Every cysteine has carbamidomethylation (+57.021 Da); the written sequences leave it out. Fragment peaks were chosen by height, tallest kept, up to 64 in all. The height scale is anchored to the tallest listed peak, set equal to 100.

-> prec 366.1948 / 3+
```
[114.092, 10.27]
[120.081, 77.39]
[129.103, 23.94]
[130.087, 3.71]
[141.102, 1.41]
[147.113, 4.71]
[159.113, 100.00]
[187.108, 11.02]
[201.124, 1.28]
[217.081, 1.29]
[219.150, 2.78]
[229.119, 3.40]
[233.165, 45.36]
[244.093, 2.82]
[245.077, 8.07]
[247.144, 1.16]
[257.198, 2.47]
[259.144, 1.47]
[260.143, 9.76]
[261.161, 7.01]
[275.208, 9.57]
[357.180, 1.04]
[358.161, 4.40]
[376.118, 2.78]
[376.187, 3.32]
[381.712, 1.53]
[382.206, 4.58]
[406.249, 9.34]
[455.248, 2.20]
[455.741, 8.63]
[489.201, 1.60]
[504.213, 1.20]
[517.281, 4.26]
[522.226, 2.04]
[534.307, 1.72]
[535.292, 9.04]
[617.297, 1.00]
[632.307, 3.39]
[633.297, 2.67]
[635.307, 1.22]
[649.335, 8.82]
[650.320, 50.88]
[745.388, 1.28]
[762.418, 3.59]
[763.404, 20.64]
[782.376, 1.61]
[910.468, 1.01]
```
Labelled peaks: 147.113 y1 +K; 275.208 y2 +K; 406.249 y3 +M; 535.292 y4 +Q(deam); 650.320 y5 +D; 763.404 y6 +L; 382.206 y6++; 910.468 y7 +F; 455.741 y7++; 187.108 b2 +SV; 129.103 y1-H2O; 130.087 y1-NH3; 257.198 y2-H2O; 517.281 y4-H2O; 632.307 y5-H2O; 633.297 y5-NH3; 745.388 y6-H2O; 159.113 a2; 201.124 internal LD-CO; 217.081 internal DQ(deam)-CO; 219.150 internal VF-CO; 229.119 internal LD; 233.165 internal FL-CO; 245.077 internal DQ(deam); 247.144 internal VF; 260.143 internal MK; 261.161 internal FL; 358.161 internal LDQ(deam); 376.118 internal DQ(deam)M; 376.187 internal FLD; 489.201 internal LDQ(deam)M; 504.213 internal DQ(deam)MK; 120.081 immonium F
Leading candidate: SVFLDQ(deam)MKK
Conf.: confident
Close rivals: none
Chemical formula: C49H81N11O15S; Intensity explained: 92%; Bonds covered: 7 of 8; Protein: eIF5-mimic protein 1 (BZW2, Q9Y6E2); Position in protein: 392-400; Protein's organism: Homo sapiens; Precursor neutral mass: 1095.563 Da

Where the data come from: organism=Homo sapiens. Proteins were digested with trypsin. Which fragmentation method? HCD.